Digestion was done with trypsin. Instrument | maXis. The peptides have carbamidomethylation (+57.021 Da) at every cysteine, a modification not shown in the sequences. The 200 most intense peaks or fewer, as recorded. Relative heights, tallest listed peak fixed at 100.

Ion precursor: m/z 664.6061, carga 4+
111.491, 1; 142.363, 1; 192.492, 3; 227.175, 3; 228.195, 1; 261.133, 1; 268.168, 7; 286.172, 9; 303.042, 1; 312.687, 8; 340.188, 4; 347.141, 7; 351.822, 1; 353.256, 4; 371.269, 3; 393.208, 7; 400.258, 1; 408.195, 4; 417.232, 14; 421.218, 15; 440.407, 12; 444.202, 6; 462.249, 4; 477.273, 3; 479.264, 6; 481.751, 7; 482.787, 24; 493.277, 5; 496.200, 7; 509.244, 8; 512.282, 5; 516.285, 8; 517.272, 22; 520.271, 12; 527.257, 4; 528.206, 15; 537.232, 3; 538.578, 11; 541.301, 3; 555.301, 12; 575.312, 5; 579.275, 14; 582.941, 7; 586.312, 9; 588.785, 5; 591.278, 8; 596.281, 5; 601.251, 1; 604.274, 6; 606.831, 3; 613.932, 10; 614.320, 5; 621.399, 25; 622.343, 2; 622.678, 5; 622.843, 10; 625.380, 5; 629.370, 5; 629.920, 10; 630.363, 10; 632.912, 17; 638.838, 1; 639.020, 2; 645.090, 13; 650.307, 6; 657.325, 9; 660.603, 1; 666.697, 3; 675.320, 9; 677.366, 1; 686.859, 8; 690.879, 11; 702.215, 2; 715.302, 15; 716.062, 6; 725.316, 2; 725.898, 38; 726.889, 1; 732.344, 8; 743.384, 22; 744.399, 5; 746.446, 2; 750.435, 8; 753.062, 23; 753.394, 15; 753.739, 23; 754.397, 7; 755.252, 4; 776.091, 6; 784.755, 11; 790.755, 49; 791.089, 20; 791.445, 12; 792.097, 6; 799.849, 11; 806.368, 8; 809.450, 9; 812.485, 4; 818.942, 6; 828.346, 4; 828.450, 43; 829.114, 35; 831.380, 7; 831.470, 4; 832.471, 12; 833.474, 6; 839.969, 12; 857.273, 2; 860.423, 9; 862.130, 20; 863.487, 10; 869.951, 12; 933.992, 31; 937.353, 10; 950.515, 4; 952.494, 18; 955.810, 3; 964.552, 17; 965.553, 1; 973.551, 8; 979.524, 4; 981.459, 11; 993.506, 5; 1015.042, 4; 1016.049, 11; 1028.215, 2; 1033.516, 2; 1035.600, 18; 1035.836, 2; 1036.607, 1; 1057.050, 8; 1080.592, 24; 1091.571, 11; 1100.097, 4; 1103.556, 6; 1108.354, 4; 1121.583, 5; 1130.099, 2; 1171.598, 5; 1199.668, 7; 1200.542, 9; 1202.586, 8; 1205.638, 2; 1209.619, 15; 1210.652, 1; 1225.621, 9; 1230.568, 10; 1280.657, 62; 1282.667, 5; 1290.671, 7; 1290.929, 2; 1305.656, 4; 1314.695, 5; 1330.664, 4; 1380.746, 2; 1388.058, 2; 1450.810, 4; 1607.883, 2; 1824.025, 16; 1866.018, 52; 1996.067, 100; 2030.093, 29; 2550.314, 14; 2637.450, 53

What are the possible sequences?
1. ATLLDIYKTGEAVAEKDSEITFIK, 0.99

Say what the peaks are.
b3-H2O at 268.17, b3 at 286.17, y5 at 621.40, y17^3 at 622.68, b12^2 at 638.84, y13^2 at 725.90, y6 at 750.44, y20^3 at 753.06, y20^3 isotope at 753.39, y21^3 at 790.76, y21^3 isotope at 791.09, y15^2 at 818.94, y22^3 at 828.45, y23^3 at 862.13, y8 at 952.49, y18^2 at 1015.04, y9 at 1080.59, b11 at 1205.64, y10 at 1209.62, y11 at 1280.66, y17 at 1866.02

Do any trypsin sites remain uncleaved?
2 found, after K8 and K16.

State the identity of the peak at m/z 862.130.
The identity of the m/z 862.130 peak is y23^3: the last 23 residues (TLLDIYKTGEAVAEKDSEITFIK), charge 3+.